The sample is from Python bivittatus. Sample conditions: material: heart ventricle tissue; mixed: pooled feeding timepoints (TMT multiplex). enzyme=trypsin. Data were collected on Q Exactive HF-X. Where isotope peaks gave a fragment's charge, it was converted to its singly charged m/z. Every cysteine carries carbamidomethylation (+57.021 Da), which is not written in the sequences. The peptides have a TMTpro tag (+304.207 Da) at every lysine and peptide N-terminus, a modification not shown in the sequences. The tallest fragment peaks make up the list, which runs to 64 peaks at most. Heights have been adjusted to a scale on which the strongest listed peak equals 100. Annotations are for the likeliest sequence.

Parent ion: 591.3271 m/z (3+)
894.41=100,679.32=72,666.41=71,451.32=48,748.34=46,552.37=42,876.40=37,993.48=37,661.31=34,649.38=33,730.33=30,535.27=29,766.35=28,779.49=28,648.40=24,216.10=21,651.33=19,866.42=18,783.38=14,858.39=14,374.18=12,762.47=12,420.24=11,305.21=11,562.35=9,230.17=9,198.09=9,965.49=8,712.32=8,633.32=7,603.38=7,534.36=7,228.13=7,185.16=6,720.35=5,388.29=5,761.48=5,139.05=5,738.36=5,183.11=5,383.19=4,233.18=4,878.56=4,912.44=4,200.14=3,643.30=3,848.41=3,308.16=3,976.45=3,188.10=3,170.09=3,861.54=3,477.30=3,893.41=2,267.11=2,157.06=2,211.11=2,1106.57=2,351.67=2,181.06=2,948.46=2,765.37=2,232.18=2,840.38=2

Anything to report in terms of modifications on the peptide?
Negative.

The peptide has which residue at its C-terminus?
Lysine (K).

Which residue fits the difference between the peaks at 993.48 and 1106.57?
A residue mass of 113.08, that of leucine or isoleucine (L/I), matches the observed gap of 113.09.

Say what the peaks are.
451.32 [y(1)], 552.37 [y(2)], 666.41 [y(3)], 779.49 [y(4)], 878.56 [y(5)], 420.24 [b(1)], 535.27 [b(2)], 679.32 [b(4)], 766.35 [b(5)], 894.41 [b(6)], 993.48 [b(7)], 1106.57 [b(8)], 534.36 [y(2)-H2O], 648.40 [y(3)-H2O], 649.38 [y(3)-NH3], 761.48 [y(4)-H2O], 762.47 [y(4)-NH3], 861.54 [y(5)-NH3], 661.31 [b(4)-H2O], 748.34 [b(5)-H2O], 876.40 [b(6)-H2O], 976.45 [b(7)-NH3], 651.33 [a(4)], 738.36 [a(5)], 866.42 [a(6)], 965.49 [a(7)], 188.10 [internal SQ-CO], 198.09 [internal SQ-H2O], 200.14 [internal QV-CO], 216.10 [internal SQ], 228.13 [internal QV], 305.21 [intact tag]

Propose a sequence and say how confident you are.
DDGSSQVINTK, probability 0.99

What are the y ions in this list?
y1, y2, y3, y4 and y5.